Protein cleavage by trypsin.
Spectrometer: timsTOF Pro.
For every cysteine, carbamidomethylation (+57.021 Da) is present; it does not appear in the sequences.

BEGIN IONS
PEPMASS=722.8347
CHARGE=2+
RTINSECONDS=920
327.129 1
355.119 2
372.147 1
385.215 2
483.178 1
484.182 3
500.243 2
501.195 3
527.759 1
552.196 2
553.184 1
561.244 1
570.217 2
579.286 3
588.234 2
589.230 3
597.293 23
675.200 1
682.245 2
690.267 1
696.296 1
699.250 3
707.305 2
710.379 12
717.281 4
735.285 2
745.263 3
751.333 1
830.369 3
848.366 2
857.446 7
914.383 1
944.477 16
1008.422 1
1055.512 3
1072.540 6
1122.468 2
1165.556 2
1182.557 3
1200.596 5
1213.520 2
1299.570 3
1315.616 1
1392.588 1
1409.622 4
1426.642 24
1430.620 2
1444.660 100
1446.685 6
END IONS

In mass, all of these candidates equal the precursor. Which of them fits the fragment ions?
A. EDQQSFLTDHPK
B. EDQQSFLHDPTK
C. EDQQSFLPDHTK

C, i.e. EDQQSFLPDHTK.

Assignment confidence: 99%
Interpreted peaks: [(385.215, "y3 +HTK"), (500.243, "y4 +D"), (597.293, "y5 +P"), (710.379, "y6 +L"), (857.446, "y7 +F"), (944.477, "y8 +S"), (1072.540, "y9 +Q"), (1200.596, "y10 +Q"), (1315.616, "y11 +D"), (501.195, "b4"), (588.234, "b5 +S"), (735.285, "b6 +F"), (848.366, "b7 +L"), (579.286, "y5-H2O"), (1055.512, "y9-NH3"), (527.759, "y9-H2O++"), (355.119, "b3-H2O"), (483.178, "b4-H2O"), (570.217, "b5-H2O"), (717.281, "b6-H2O"), (830.369, "b7-H2O"), (1444.660, "prec"), (372.147, "internal DQQ")]